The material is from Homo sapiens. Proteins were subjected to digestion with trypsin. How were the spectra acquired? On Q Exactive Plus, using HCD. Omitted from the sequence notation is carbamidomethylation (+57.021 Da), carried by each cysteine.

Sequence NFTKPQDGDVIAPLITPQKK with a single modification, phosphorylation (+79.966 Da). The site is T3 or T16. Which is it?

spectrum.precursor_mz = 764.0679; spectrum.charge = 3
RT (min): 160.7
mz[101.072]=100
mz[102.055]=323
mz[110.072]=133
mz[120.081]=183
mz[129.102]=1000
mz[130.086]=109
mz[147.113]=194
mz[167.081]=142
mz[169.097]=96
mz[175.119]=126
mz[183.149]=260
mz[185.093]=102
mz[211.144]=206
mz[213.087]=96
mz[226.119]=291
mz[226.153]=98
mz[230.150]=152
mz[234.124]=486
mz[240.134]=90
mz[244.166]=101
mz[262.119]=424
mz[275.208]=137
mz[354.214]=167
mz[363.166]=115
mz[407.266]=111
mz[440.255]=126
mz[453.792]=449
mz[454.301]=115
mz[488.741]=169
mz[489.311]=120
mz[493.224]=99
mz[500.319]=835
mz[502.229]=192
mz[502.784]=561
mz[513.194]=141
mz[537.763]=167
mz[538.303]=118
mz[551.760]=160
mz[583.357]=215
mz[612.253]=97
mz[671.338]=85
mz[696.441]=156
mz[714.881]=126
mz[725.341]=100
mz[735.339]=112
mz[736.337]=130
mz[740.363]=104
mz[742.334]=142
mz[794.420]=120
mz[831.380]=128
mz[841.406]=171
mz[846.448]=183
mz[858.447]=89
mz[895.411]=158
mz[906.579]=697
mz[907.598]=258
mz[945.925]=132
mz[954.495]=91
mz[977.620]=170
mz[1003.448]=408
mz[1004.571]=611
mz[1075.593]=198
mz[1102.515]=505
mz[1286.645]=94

Answer: T16 (NFTKPQDGDVIAPLIT[Phospho]PQKK). Looking at y8(2+) at 502.784, b9 at 1003.448 and b10 at 1102.515, the match is with T16, not with T3.

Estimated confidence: high, 99%
Explained peaks:
147.113 y1
275.208 y2
500.319 y4
794.420 y6
502.784 y8(2+)
1075.593 y9
538.303 y9(2+)
262.119 b2
363.166 b3
1003.448 b9
502.229 b9(2+)
1102.515 b10
551.760 b10(2+)
1286.645 b12
129.102 y1-H2O
130.086 y1-NH3
583.357 y5-H3PO4
696.441 y6-H3PO4
906.579 y8-H3PO4
453.792 y8-H3PO4(2+)
977.620 y9-H3PO4
489.311 y9-H3PO4(2+)
493.224 b9-H2O(2+)
234.124 a2
169.097 AP internal
183.149 PL-CO internal
211.144 PL internal
226.119 PQ internal
226.153 KP internal
230.150 TK internal
354.214 KPQ internal
513.194 PQDGD internal
101.072 immonium Q
120.081 immonium F